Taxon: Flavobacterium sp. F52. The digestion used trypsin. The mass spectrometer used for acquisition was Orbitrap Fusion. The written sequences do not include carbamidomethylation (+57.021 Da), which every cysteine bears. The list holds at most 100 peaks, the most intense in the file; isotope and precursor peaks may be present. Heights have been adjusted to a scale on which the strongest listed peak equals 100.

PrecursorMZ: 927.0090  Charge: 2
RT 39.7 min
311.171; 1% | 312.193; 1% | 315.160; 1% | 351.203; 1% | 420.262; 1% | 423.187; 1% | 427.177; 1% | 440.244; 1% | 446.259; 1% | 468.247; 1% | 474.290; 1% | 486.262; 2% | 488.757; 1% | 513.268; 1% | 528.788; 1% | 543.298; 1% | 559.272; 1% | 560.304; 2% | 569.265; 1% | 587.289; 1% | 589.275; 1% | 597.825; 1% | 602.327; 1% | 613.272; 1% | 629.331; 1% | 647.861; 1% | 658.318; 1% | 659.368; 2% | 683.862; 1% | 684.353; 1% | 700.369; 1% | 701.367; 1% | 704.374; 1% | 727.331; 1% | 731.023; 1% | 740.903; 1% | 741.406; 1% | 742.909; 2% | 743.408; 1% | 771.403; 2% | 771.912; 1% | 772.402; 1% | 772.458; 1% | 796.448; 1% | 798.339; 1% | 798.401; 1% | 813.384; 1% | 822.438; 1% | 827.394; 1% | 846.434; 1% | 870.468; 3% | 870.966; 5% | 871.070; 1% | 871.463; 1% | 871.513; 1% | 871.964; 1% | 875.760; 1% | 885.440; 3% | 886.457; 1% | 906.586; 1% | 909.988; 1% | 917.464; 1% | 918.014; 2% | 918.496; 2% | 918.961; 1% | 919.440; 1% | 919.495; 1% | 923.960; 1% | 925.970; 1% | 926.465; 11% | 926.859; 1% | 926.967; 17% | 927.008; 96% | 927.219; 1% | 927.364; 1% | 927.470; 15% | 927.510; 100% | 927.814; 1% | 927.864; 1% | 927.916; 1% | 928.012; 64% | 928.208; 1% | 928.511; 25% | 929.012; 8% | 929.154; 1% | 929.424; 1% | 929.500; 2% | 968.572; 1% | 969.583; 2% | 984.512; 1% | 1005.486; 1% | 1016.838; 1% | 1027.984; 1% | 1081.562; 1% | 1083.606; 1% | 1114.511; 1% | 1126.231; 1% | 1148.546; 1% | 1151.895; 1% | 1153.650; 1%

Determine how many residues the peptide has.
18 residues in total.

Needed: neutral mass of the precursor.
(m/z − 1.00728) × 2 = 1852.003 Da.

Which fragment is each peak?
927.008 is parent^2; 870.966 is y17^2 13C; 870.468 is y17^2; 885.440 is b9; 659.368 is y6; 560.304 is y5; 918.496 is parent-NH3^2; 918.014 is parent-H2O^2; 742.909 is y14^2; 771.403 is b8; 700.369 is b7; 743.408 is a8; 1153.650 is y11; 446.259 is y4; 772.458 is y7; 968.572 is y9; 871.463 is y17^2 13C2; 351.203 is b4-H2O; 629.331 is b6; 312.193 is b3; 871.513 is y8; 1081.562 is b11; 701.367 is b7 13C; 311.171 is int NPV; 871.964 is y17^2 13C3; 772.402 is b8 13C

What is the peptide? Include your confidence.
LPTGPYAANPVIVNALDK - high, 99%

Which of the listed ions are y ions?
y4, y5, y6, y7, y8, y9, y11, y14 and y17.

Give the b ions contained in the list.
b3, b6, b7, b8, b9 and b11.